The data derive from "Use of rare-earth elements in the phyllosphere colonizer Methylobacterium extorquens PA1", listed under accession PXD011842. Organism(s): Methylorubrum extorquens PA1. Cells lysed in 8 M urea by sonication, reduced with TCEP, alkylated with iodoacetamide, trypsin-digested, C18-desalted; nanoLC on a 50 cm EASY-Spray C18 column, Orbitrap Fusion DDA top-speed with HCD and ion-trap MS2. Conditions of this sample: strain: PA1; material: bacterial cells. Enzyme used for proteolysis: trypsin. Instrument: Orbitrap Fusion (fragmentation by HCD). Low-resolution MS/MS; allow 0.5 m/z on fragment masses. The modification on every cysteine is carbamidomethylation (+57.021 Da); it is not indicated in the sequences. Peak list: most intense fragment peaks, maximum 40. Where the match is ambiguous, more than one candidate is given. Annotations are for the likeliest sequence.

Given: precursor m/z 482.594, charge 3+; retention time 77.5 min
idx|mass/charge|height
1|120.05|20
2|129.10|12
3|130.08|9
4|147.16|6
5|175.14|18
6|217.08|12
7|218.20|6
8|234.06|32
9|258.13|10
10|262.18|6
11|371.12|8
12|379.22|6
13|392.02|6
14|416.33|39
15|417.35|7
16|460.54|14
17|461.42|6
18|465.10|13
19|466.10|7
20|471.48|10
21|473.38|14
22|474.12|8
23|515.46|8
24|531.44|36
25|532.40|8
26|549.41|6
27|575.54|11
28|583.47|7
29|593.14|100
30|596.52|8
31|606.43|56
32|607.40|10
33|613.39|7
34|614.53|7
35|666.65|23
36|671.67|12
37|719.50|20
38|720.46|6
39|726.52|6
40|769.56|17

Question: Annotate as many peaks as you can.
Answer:
y1 +K: 147.16
y3++ +MA: 175.14
y6 +GAE: 606.43
y7 +L: 719.50
b3 +GSI: 258.13
b5 +QE: 515.46
b6-H2O: 596.52
y6 isotope: 607.40
y7 isotope: 720.46

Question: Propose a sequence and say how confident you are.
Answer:
#1 GSIQEVLLGAEMAK: confident

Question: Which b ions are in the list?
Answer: b3 and b5.

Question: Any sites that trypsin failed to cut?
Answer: No.

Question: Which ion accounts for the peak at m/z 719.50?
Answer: m/z 719.50, ion y7, the last 7 residues (LGAEMAK), charge 1+.

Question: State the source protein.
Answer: ABC transporter substrate-binding protein (BK022_06645, A0A1S1P7X0), residues 138 to 151 (not unique: other genes encoding it, 1).